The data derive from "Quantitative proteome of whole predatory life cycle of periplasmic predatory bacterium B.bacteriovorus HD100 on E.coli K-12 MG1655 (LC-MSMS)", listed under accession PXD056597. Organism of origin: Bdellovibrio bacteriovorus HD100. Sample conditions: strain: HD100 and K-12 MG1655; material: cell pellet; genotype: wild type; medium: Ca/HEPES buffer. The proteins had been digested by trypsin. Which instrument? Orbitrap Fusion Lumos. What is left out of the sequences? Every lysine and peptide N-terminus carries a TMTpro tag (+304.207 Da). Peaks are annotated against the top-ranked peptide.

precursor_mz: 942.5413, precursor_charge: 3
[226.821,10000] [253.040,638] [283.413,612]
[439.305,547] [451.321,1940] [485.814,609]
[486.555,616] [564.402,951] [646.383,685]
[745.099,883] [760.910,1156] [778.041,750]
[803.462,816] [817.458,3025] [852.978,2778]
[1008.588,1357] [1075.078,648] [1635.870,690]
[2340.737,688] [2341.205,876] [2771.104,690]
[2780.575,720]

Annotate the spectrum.
451.321 (y1 +K), 564.402 (y2 +I), 1008.588 (y6), 646.383 (b5^2+), 760.910 (b7^2+ +DN), 817.458 (b8^2+ +I), 852.978 (b9^2+ +A), 1075.078 (b13^2+)

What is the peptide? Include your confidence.
1. YKVYEDNIAISEDLIK [secure]

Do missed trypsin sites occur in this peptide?
1 (after K2).